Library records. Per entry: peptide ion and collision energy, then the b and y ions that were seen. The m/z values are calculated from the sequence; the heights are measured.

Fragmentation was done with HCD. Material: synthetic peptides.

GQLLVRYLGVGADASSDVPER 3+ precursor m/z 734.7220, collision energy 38
175.119 -- 453 <y1+>
186.087 -- 624 <b2+>
299.171 -- 241 <b3+>
401.214 -- 609 <y3+>
412.255 -- 38 <b4+>
500.283 -- 999 <y4+>
615.310 -- 178 <y5+>
667.425 -- 106 <b6+>
702.342 -- 283 <y6+>
789.374 -- 457 <y7+>
830.488 -- 83 <b7+>
846.421 -- 44 <y16++>
860.411 -- 322 <y8+>
895.955 -- 106 <y17++>
943.572 -- 103 <b8+>
952.497 -- 154 <y18++>
975.438 -- 269 <y9+>
1000.594 -- 353 <b9+>
1009.039 -- 97 <y19++>
1046.475 -- 74 <y10+>
1099.662 -- 86 <b10+>
1103.496 -- 259 <y11+>
1156.684 -- 61 <b11+>
1259.586 -- 44 <y13+>
1342.748 -- 70 <b13+>

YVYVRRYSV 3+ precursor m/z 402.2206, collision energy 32
118.086 -- 41 <y1+>
205.118 -- 31 <y2+>
263.139 -- 51 <b2+>
340.696 -- 30 <y5++>
390.230 -- 57 <y6++>
419.240 -- 13 <b6++>
471.761 -- 999 <y7++>
521.296 -- 583 <y8++>
524.283 -- 19 <y4+>

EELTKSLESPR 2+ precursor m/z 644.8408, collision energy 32
175.119 -- 103 <y1+>
259.092 -- 503 <b2+>
272.172 -- 84 <y2+>
359.204 -- 266 <y3+>
372.177 -- 117 <b3+>
408.732 -- 128 <y7++>
459.256 -- 146 <y8++>
473.224 -- 59 <b4+>
488.246 -- 146 <y4+>
515.798 -- 246 <y9++>
580.320 -- 110 <y10++>
601.319 -- 242 <b5+>
601.330 -- 242 <y5+>
688.351 -- 999 <b6+>
688.362 -- 999 <y6+>
801.435 -- 11 <b7+>
816.457 -- 419 <y7+>
917.505 -- 407 <y8+>
930.478 -- 17 <b8+>
1017.510 -- 6 <b9+>
1030.589 -- 116 <y9+>

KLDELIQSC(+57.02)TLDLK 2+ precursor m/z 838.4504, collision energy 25
147.113 -- 288 <y1+>
242.186 -- 203 <b2+>
260.197 -- 999 <y2+>
357.213 -- 299 <b3+>
375.224 -- 267 <y3+>
486.256 -- 181 <b4+>
488.308 -- 94 <y4+>
589.356 -- 97 <y5+>
594.800 -- 16 <b10++>
599.340 -- 424 <b5+>
708.856 -- 253 <b12++>
712.424 -- 671 <b6+>
749.386 -- 146 <y6+>
765.398 -- 42 <b13++>
774.403 -- 87 <y13++>
836.418 -- 574 <y7+>
840.483 -- 331 <b7+>
927.515 -- 96 <b8+>
964.477 -- 769 <y8+>
1077.561 -- 675 <y9+>
1087.545 -- 70 <b9+>
1188.593 -- 99 <b10+>
1190.645 -- 270 <y10+>
1301.677 -- 179 <b11+>
1319.688 -- 273 <y11+>
1416.704 -- 907 <b12+>
1434.714 -- 478 <y12+>
1529.788 -- 231 <b13+>
1547.799 -- 260 <y13+>

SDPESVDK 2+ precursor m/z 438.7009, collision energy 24
147.113 -- 25 <y1+>
203.066 -- 179 <b2+>
262.140 -- 12 <y2+>
300.119 -- 1 <b3+>
337.671 -- 999 <y6++>
361.208 -- 7 <y3+>
395.185 -- 30 <y7++>
448.240 -- 64 <y4+>
577.283 -- 48 <y5+>
674.336 -- 524 <y6+>
789.362 -- 10 <y7+>

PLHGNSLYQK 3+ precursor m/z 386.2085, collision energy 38
147.113 -- 879 <y1+>
174.605 -- 814 <b3++>
203.116 -- 81 <b4++>
211.144 -- 102 <b2+>
219.621 -- 42 <y3++>
260.137 -- 558 <b5++>
275.171 -- 578 <y2+>
303.653 -- 283 <b6++>
348.203 -- 644 <b3+>
360.195 -- 24 <b7++>
405.224 -- 197 <b4+>
438.235 -- 999 <y3+>
473.741 -- 65 <y8++>
519.267 -- 307 <b5+>
551.319 -- 105 <y4+>
606.299 -- 580 <b6+>
638.351 -- 67 <y5+>
719.383 -- 104 <b7+>
809.415 -- 38 <y7+>